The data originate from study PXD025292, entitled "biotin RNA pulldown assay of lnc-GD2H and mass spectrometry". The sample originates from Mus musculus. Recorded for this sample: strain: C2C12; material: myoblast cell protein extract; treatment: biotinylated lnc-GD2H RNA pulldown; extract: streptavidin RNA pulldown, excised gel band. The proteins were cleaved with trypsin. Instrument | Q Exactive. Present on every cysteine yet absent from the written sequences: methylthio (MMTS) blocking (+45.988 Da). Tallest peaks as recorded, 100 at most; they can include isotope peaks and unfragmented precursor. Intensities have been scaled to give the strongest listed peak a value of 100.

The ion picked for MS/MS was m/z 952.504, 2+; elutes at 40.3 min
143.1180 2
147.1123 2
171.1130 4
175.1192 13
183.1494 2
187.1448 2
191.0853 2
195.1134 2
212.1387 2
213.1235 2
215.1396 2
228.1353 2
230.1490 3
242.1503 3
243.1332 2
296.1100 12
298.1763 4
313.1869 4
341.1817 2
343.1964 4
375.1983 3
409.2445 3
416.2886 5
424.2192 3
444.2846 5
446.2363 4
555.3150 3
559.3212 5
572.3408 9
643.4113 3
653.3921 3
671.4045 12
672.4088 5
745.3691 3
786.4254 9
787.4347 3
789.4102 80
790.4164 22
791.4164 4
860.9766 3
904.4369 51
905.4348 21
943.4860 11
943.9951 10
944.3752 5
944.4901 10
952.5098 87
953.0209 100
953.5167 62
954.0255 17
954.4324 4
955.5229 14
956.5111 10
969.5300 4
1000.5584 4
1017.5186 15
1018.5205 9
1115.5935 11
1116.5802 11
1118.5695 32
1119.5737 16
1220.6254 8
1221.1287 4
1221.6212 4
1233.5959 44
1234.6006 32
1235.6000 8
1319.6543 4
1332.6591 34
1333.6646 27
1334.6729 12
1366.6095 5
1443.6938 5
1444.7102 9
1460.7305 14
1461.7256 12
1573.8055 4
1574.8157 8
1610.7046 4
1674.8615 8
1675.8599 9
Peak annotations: y7 = 789.4102, y8 = 904.4369, y11 = 1233.5959, y12 = 1332.6591, y10 = 1118.5695, y11 iso1 = 1234.6006, y12 iso1 = 1333.6646, y7 iso1 = 790.4164, y8 iso1 = 905.4348, y10 iso1 = 1119.5737, y9 = 1017.5186, y13 = 1460.7305, y1 = 175.1192, y13 iso1 = 1461.7256, y12 iso2 = 1334.6729, b6 = 671.4045, precursor-H2O++ = 943.4860, b10 = 1115.5935, precursor-H2O++ iso2 = 944.4901, precursor-H2O++ iso1 = 943.9951, y15 iso1 = 1675.8599, b7 = 786.4254, y9 iso1 = 1018.5205, b5 = 572.3408, y11 iso2 = 1235.6000, y15 = 1674.8615, y13-NH3 = 1443.6938, b6 iso1 = 672.4088, a4 = 416.2886, y5 = 559.3212, b4 = 444.2846, y14 = 1573.8055, y7 iso2 = 791.4164, y4 = 446.2363, int(TLQ) = 343.1964, b3-H2O = 313.1869, b9 = 1000.5584, a6 = 643.4113, b6-H2O = 653.3921, b2 = 230.1490, y3 = 375.1983, b5-NH3 = 555.3150, b7 iso1 = 787.4347, int(LQ) = 242.1503, int(TL-CO) = 187.1448, b2-H2O = 212.1387, int(TL) = 215.1396, int(EL) = 243.1332, int(QV) = 228.1353, b2-NH3 = 213.1235
Suggested sequence: KTTLQVDTLN[+0.9840]TELAAER
Chance of being right: 99%
Formula: C80H138N22O31
Theoretical neutral mass: 1902.9898 Da
Backbone bonds with an ion: 13 of 16
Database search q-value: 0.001
Protein match: Myosin-10 (Myh10, Q61879)
Organism: Mus musculus
Observed mass: 1902.993 Da
Residues the ladder does not order: K1-T2, T11-E12, A15-E16